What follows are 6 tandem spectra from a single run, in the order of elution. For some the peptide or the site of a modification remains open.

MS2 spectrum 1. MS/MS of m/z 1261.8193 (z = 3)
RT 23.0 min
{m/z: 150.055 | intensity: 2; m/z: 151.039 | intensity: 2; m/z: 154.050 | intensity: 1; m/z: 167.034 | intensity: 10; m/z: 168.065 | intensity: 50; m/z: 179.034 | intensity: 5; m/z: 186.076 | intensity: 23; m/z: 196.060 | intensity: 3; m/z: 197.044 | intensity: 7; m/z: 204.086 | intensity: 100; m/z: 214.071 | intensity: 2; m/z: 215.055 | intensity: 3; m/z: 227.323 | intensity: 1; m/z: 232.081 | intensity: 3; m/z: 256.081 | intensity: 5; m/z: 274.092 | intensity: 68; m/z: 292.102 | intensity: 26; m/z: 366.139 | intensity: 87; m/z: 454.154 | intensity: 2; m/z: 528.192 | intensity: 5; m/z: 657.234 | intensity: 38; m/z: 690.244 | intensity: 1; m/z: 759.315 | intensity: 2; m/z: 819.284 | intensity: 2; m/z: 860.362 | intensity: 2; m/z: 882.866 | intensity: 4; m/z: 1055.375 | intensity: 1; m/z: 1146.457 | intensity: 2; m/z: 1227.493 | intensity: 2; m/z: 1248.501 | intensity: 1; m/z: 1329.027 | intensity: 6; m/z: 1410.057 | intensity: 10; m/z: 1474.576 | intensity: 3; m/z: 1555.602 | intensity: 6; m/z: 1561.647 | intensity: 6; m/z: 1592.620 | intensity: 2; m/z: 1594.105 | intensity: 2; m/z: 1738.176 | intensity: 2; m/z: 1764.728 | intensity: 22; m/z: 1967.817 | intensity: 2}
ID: ISEENETTC[+57.0215]YMGK with an N-glycan of about 2222 Da, composition not settled (highly likely)
Observed mass: 3782.436 Da
Peak assignments: 168.07 = oxonium HexNAc-2H2O, 186.08 = oxonium HexNAc-H2O, 204.09 = oxonium HexNAc, 274.09 = oxonium NeuAc-H2O, 292.10 = oxonium NeuAc, 366.14 = oxonium HexHexNAc, 528.19 = oxonium Hex2HexNAc, 657.23 = oxonium HexHexNAcNeuAc, 759.32 = y6, 860.36 = y7, 882.87 = Y1^2, 1146.46 = Y4^2, 1227.49 = b10, 1561.65 = Y0, 1764.73 = Y1, 1967.82 = Y2

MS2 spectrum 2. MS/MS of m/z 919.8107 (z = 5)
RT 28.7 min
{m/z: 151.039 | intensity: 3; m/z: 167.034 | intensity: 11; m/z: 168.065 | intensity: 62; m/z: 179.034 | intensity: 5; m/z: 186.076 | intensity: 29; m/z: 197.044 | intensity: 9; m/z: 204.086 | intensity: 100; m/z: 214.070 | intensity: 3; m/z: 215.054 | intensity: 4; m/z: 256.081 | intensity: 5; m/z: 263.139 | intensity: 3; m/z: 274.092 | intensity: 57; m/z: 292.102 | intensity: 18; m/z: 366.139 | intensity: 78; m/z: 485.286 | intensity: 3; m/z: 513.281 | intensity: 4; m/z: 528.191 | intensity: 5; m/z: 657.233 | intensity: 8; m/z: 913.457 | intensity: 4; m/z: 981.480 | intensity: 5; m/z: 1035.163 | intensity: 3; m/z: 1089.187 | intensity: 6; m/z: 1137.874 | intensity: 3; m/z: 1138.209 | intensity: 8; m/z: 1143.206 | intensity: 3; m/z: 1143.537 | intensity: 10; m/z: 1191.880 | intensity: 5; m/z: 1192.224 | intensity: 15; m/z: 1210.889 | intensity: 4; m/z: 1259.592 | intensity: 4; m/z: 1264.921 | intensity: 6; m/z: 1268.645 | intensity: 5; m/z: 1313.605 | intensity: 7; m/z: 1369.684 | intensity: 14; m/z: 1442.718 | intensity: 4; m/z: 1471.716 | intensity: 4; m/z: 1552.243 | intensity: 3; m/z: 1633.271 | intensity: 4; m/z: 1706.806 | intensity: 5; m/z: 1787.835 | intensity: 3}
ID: unassigned
Observed mass: 4594.017 Da

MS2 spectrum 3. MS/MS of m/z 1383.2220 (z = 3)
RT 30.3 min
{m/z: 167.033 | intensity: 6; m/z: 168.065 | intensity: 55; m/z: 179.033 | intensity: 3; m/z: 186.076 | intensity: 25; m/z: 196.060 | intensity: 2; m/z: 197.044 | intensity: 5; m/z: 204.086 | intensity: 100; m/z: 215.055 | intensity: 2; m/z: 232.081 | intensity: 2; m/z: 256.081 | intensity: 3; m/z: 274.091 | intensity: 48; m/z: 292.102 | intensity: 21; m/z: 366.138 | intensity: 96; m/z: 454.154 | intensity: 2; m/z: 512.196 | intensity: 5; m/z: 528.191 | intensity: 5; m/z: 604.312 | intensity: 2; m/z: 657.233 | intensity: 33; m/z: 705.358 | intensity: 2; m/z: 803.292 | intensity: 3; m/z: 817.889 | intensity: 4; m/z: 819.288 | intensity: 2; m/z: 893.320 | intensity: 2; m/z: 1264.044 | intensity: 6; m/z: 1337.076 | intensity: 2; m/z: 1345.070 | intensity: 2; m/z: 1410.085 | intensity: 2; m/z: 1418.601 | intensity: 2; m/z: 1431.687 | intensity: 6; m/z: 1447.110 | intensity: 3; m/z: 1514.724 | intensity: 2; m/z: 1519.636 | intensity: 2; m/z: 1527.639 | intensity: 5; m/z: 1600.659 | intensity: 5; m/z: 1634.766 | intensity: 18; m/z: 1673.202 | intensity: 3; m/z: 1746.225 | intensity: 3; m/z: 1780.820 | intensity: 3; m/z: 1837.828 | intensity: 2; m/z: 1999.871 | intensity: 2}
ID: unidentified
Observed mass: 4146.644 Da

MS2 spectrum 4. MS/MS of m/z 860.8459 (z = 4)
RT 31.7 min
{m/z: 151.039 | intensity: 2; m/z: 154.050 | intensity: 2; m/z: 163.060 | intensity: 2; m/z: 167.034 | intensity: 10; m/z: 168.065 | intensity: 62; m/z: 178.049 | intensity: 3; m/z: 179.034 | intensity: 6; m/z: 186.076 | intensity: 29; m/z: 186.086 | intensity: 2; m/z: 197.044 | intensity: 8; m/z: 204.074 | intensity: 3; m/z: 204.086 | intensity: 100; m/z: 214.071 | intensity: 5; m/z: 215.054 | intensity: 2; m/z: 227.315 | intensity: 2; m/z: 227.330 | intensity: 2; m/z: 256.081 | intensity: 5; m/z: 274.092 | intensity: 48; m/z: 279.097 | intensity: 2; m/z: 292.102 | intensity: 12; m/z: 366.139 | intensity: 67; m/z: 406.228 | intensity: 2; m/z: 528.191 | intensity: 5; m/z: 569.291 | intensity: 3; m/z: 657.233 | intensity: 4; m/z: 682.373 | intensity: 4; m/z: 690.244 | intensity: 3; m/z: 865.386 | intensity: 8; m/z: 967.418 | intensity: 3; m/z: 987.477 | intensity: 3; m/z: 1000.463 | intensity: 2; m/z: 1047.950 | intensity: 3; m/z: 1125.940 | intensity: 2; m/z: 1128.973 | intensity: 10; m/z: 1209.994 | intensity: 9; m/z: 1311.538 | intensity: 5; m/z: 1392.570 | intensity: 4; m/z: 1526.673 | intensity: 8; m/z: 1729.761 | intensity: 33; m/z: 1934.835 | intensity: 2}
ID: YDFN[+1913.6770]SSMLYSTAK (highly likely)
Matched intensity: 85%
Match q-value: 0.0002
Observed mass: 3439.354 Da
Peak assignments: 168.07 = oxonium HexNAc-2H2O, 186.08 = oxonium HexNAc-H2O, 204.09 = oxonium HexNAc, 274.09 = oxonium NeuAc-H2O, 279.10 = b2, 292.10 = oxonium NeuAc, 366.14 = oxonium HexHexNAc, 406.23 = y4, 528.19 = oxonium Hex2HexNAc, 569.29 = y5, 657.23 = oxonium HexHexNAcNeuAc, 682.37 = y6, 865.39 = Y1^2, 987.48 = y9, 1047.95 = Y3^2, 1128.97 = Y4^2, 1209.99 = Y5^2, 1526.67 = Y0, 1729.76 = Y1

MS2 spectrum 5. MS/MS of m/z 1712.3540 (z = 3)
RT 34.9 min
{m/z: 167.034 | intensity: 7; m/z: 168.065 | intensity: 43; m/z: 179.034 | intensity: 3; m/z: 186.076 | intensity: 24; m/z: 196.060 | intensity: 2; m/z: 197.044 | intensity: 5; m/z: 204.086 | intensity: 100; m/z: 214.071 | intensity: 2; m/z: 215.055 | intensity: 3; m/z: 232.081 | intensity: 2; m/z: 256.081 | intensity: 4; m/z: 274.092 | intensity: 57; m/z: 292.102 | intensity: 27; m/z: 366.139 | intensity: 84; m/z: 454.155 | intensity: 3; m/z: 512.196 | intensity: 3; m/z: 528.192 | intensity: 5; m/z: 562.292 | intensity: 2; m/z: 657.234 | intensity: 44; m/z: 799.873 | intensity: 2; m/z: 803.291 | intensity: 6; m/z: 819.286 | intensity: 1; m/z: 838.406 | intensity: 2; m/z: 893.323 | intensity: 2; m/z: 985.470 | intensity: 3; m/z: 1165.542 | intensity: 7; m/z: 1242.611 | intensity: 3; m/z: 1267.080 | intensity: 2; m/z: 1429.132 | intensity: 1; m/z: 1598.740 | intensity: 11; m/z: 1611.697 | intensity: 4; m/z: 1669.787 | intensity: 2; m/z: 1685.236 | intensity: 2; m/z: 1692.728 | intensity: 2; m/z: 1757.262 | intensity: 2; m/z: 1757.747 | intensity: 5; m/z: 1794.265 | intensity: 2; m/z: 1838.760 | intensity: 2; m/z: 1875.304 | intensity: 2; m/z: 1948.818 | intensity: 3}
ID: EN[+3007.0580]LTAPGSDSAVFFEQGTTR picked at isotope +1 (highly likely)
Matched intensity: 87%
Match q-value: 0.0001
Observed mass: 5134.040 Da (M+1 peak)
Peak assignments: 168.07 = oxonium HexNAc-2H2O, 186.08 = oxonium HexNAc-H2O, 204.09 = oxonium HexNAc, 274.09 = oxonium NeuAc-H2O, 292.10 = oxonium NeuAc, 366.14 = oxonium HexHexNAc, 512.20 = oxonium HexHexNAcFuc, 528.19 = oxonium Hex2HexNAc, 562.29 = y5, 657.23 = oxonium HexHexNAcNeuAc, 799.87 = y15^2, 838.41 = y7, 985.47 = y8, 1165.54 = Y1^2, 1242.61 = y11, 1267.08 = Y2^2, 1429.13 = Y4^2, 1598.74 = y15, 1669.79 = y16

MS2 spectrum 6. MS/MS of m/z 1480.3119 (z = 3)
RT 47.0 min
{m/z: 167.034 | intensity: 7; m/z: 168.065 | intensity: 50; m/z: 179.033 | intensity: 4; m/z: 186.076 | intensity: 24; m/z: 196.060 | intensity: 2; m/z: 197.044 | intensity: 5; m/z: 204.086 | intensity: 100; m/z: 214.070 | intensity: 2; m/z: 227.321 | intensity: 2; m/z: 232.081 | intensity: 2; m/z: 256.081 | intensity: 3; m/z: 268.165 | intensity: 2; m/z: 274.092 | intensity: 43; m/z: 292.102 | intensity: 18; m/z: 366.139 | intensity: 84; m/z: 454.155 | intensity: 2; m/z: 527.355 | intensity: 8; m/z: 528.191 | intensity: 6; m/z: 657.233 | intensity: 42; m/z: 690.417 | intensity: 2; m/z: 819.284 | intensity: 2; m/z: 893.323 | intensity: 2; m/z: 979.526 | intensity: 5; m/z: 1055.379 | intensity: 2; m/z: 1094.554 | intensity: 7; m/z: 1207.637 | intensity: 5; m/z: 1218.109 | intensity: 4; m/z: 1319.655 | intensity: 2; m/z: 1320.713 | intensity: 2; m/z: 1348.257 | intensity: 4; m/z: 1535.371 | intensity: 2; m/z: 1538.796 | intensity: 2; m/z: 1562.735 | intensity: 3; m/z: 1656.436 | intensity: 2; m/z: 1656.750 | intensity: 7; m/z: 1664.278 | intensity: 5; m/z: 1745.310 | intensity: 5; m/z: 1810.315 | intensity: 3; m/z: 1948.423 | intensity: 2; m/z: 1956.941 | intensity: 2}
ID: AFITN[+2204.7724]FSMIIDGMTYPGIIK picked at isotope +2 (highly likely)
Matched intensity: 86%
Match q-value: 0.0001
Observed mass: 4437.914 Da (M+2 peak)
Peak assignments: 168.07 = oxonium HexNAc-2H2O, 186.08 = oxonium HexNAc-H2O, 204.09 = oxonium HexNAc, 268.17 = internal-PGI, 274.09 = oxonium NeuAc-H2O, 292.10 = oxonium NeuAc, 366.14 = oxonium HexHexNAc, 527.36 = y5, 528.19 = oxonium Hex2HexNAc, 657.23 = oxonium HexHexNAcNeuAc, 690.42 = y6, 979.53 = y9, 1094.55 = y10, 1207.64 = y11, 1218.11 = Y1^2, 1319.66 = Y2^2, 1320.71 = y12, 1538.80 = y14, 1562.74 = Y5^2

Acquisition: Sample details: material: plasma. Protein cleavage by trypsin. The peptide ions were fragmented by HCD.